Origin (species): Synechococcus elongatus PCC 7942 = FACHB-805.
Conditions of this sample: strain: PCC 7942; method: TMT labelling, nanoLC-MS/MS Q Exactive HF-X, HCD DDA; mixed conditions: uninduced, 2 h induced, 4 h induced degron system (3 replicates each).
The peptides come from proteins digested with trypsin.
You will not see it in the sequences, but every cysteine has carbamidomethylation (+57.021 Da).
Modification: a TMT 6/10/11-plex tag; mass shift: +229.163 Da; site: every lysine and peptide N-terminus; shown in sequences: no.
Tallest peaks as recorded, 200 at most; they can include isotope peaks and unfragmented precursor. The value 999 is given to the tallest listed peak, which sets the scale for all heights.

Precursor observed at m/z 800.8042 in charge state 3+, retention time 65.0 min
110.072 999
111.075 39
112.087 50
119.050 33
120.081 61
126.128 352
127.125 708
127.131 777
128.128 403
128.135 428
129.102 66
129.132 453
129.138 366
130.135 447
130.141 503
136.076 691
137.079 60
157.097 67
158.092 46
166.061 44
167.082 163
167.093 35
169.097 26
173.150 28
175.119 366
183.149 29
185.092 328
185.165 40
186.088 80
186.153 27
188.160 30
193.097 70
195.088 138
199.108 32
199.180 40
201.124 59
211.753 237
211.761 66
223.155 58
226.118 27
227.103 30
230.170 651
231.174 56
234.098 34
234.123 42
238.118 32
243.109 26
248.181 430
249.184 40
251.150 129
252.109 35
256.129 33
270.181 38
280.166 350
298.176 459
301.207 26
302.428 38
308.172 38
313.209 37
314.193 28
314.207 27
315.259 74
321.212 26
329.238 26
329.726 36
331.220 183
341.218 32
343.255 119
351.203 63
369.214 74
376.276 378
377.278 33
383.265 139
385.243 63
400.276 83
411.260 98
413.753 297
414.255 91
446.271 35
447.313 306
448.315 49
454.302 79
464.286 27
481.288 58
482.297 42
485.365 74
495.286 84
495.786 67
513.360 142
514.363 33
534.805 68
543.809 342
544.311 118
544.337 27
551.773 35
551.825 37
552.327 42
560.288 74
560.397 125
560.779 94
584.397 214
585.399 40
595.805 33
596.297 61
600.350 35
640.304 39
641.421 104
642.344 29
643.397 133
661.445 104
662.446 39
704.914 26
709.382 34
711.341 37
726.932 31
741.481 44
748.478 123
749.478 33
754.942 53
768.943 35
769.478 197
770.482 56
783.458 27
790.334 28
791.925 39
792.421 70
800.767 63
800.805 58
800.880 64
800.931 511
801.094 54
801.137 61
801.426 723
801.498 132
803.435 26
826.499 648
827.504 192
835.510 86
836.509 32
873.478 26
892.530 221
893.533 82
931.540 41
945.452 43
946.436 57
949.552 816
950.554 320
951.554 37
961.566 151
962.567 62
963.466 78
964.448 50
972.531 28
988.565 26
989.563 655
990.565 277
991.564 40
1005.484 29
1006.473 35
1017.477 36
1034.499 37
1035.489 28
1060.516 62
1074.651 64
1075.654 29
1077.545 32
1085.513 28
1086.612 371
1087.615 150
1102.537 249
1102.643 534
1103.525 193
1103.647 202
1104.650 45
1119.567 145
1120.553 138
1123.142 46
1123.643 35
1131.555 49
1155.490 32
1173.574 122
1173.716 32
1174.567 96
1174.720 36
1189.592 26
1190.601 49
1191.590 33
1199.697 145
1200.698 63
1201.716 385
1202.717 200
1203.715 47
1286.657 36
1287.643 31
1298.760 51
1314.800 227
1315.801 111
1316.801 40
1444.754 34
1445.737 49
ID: LGLAGQGYLVLHGGSSTLAK - 99%
PTMs: only the fixed ones | Formula: C103[13C]8H184N26[15N]2O30 | Cleavages seen: 19 of 19 | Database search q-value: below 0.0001 | Observed mass: 2399.391 Da
Fragment annotation: imm. H = 110.072 | imm. H 13C = 111.075 | reporter ion = 126.128 | reporter ion = 127.125 | reporter ion = 127.131 | reporter ion = 128.128 | reporter ion = 128.135 | reporter ion = 129.132 | reporter ion = 129.138 | reporter ion = 130.135 | reporter ion = 130.141 | imm. Y = 136.076 | imm. Y 13C = 137.079 | int GQ-CO = 158.092 | int HG-CO = 167.093 | int GQ = 186.088 | int HG = 195.088 | int LH-CO = 223.155 | whole tag = 230.170 | whole tag 13C = 231.174 | int GQG = 243.109 | int LH = 251.150 | int HGG = 252.109 | int LHG = 308.172 | a1 = 315.259 | b1 = 343.255 | y1 = 376.276 | y1 13C = 377.278 | b2 = 400.276 | y2 = 447.313 | y2 13C = 448.315 | a3 = 485.365 | b3 = 513.360 | b3 13C = 514.363 | y9-H2O++ = 534.805 | y9++ = 543.809 | y9++ 13C = 544.311 | y3 = 560.397 | b4 = 584.397 | b4 13C = 585.399 | y10++ = 600.350 | b5 = 641.421 | y4 = 661.445 | y4 13C = 662.446 | a6 = 741.481 | y5 = 748.478 | y5 13C = 749.478 | b13++ = 754.942 | b6 = 769.478 | b6 13C = 770.482 | b14++ = 783.458 | parent+++ = 800.805 | b7 = 826.499 | b7 13C = 827.504 | y6 = 835.510 | y6 13C = 836.509 | y7 = 892.530 | y7 13C = 893.533 | y8-H2O = 931.540 | y8 = 949.552 | y8 13C = 950.554 | y8 13C2 = 951.554 | a8 = 961.566 | a8 13C = 962.567 | b8-NH3 = 972.531 | b8 = 989.563 | b8 13C = 990.565 | b8 13C2 = 991.564 | a9 = 1074.651 | a9 13C = 1075.654 | y9 = 1086.612 | y9 13C = 1087.615 | b9 = 1102.643 | b9 13C = 1103.647 | b9 13C2 = 1104.650 | a10 = 1173.716 | a10 13C = 1174.720 | y10 = 1199.697 | parent++ = 1200.698 | b10 = 1201.716 | b10 13C = 1202.717 | b10 13C2 = 1203.715 | y11 = 1298.760 | b11 = 1314.800 | b11 13C = 1315.801 | b11 13C2 = 1316.801